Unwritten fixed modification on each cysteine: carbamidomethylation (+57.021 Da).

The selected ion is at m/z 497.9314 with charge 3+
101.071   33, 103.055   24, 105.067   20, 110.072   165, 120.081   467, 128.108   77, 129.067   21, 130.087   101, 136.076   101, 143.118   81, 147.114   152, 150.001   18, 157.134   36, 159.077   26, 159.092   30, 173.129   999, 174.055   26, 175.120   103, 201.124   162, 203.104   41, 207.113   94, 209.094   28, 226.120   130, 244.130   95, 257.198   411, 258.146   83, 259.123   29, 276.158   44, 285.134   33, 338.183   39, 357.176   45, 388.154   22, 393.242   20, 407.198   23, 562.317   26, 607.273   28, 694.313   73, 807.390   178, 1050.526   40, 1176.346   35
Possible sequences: {"SIAGIDKLSAEMEK": "99%"}
Modifications: none
Formula: C63H110N16O23S
Precursor mass error: +4.9 ppm
Intensity explained: 49%
Bonds covered: 8 of 13
Source protein: Uncharacterized protein (HMPREF9195_00429, A0AA87NTM1)
Location: 384-397
Observed mass: 1490.772 Da
Peaks accounted for: {"101.071": "int. AG-CO", "129.067": "int. AG", "130.087": "y_1-NH3", "147.114": "y_1", "159.077": "int. SA", "173.129": "a_2", "201.124": "b_2", "244.130": "int. DK", "258.146": "y_2-H2O", "276.158": "y_2", "407.198": "y_3", "607.273": "y_5", "694.313": "y_6", "807.390": "y_7", "1050.526": "y_9"}

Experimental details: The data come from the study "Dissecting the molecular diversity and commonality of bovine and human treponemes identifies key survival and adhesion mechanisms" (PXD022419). Conditions of this sample: organism: Treponema sp. T19; material: cell pellet. Digestion protease: trypsin. What were the spectra measured on? Q Exactive.